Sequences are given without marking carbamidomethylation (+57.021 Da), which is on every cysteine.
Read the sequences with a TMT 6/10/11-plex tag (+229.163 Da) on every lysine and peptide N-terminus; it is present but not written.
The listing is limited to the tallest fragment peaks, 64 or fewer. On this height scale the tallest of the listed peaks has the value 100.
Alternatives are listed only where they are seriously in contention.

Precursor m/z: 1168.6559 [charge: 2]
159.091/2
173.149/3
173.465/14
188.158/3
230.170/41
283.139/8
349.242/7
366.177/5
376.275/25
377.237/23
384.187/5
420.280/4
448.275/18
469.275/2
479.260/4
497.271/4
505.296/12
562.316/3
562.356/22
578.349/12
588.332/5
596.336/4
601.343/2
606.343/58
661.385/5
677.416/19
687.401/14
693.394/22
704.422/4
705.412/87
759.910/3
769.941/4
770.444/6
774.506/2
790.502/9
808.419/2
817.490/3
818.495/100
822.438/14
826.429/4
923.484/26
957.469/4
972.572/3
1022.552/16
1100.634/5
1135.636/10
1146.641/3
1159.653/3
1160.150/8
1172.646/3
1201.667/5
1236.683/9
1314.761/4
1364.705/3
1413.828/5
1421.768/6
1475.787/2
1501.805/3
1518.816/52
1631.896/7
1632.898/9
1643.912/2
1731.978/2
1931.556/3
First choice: FAGTVLPGQTLVTEMWK
Est. probability: 0.99
Modified residues: only the fixed ones
Chemical formula: C103[13C]8H176N22[15N]2O28S
Mass error: -1.8 ppm
Share of listed intensity explained: 88%
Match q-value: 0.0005
Protein: Peroxisomal hydratase-dehydrogenase-epimerase (CTHT_0039010, G0S3V4)
Residues: 848-864
Assignments: 159.091 immonium W; 230.170 tag ion; 283.139 internal PGQ; 349.242 a1; 376.275 y1; 377.237 b1; 384.187 internal PGQT; 420.280 a2; 448.275 b2; 497.271 internal PGQTL; 505.296 b3; 562.356 y2; 578.349 a4; 588.332 b4-18; 596.336 internal PGQTLV; 606.343 b4; 677.416 a5; 687.401 b5-18; 693.394 y3; 705.412 b5; 759.910 y11^2+; 790.502 a6; 818.495 b6; 822.438 y4; 923.484 y5; 972.572 b8; 1022.552 y6; 1100.634 b9; 1135.636 y7; 1159.653 p-18^2+; 1160.150 p-17^2+; 1201.667 b10; 1236.683 y8; 1314.761 b11; 1413.828 b12; 1421.768 y10; 1518.816 y11; 1631.896 y12; 1632.898 y12 13C; 1643.912 b14

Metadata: Biological source: Thermochaetoides thermophila. Experimental condition: strain: CGMCC 3.17990; material: mycelium; medium: CCM medium; time: 3 days growth; temperature: 30, 50 and 55 °C mixed in one TMT set; fraction: 5. The proteins underwent trypsin digestion. Instrument: Q Exactive Plus, HCD.